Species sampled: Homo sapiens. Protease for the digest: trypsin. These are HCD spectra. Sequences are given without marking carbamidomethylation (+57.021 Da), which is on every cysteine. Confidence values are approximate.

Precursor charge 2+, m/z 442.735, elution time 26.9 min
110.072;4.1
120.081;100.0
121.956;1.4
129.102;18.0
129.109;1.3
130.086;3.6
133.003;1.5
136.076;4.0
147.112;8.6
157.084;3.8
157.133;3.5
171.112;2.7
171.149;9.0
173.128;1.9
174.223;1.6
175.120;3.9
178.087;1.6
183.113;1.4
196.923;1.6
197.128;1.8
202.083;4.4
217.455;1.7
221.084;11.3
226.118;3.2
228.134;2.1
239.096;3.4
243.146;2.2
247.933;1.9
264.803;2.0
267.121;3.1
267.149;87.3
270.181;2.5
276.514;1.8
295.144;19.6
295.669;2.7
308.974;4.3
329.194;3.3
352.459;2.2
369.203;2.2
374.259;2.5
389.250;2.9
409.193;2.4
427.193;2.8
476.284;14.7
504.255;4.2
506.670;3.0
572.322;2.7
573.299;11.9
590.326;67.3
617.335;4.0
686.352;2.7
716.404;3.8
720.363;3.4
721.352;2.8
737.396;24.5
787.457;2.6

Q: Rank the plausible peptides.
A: FFNSNKK
Confidence: 95%

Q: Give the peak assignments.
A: 120.08 [imm F], 129.10 [y(1)-H2O], 130.09 [y(1)-NH3], 147.11 [y(1)], 202.08 [internal NS], 243.15 [internal NK], 267.15 [a(2)], 295.14 [b(2)], 295.67 [y(5)^2], 369.20 [y(6)^2], 389.25 [y(3)], 409.19 [b(3)], 476.28 [y(4)], 572.32 [y(5)-H2O], 573.30 [y(5)-NH3], 590.33 [y(5)], 720.36 [y(6)-NH3], 737.40 [y(6)]

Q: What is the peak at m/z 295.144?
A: m/z 295.144 is b(2): the first 2 residues (FF), charge 1+.

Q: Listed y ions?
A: y1, y3, y4, y5 and y6.

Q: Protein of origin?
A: Interferon gamma (IFNG, P01579), residues 104 to 110.